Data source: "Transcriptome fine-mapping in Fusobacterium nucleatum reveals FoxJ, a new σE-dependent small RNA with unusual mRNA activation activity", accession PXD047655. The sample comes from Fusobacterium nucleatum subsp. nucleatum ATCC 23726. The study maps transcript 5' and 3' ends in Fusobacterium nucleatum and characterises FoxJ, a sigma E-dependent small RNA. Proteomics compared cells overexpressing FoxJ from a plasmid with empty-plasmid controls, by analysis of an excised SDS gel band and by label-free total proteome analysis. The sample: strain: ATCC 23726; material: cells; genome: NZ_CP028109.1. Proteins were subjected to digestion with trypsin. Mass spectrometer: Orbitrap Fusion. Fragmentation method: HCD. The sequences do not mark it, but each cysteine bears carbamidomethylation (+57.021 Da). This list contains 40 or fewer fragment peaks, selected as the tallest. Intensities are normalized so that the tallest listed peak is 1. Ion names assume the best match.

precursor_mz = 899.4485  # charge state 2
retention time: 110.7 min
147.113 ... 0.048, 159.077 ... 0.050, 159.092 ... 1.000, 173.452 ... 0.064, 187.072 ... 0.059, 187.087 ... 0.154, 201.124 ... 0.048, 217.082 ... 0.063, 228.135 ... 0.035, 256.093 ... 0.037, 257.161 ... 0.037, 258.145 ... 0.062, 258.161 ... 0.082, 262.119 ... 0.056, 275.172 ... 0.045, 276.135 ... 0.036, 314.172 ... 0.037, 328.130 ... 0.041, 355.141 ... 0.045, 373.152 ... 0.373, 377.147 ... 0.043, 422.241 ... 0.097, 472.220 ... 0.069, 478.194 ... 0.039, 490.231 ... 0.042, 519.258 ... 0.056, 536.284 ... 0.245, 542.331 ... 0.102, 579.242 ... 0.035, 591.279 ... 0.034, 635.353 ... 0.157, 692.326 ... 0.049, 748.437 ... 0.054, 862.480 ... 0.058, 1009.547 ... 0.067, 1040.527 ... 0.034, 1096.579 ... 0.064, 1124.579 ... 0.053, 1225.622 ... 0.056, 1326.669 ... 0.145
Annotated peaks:
- 147.113: y1 +K
- 275.172: y2 +Q
- 422.241: y3 +F
- 536.284: y4 +N
- 635.353: y5 +V
- 748.437: y6 +I
- 862.480: y7 +N
- 1009.547: y8 +F
- 1124.579: y9 +D
- 1225.622: y10 +T
- 1326.669: y11 +T
- 187.072: b2 +DA
- 373.152: b3 +W
- 472.220: b4 +V
- 257.161: y2-H2O
- 258.145: y2-NH3
- 519.258: y4-NH3
- 355.141: b3-H2O
- 159.077: a2
- 201.124: internal VT
- 217.082: internal TD
- 228.135: internal NI
- 262.119: internal FN
- 276.135: internal FQ
- 377.147: internal DFN
- 478.194: internal TDFN
- 490.231: internal DFNI
- 159.092: immonium W
What it could be:
1. DAWVTTDFNIVNFQK: 0.99
Mods: none | Chemical formula: C83H120N20O25 | Calculated monoisotopic mass: 1796.8733 Da | Error: +5.1 ppm | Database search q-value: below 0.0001 | Protein's organism: Fusobacterium nucleatum | Residues whose order the peaks leave open: D1-A2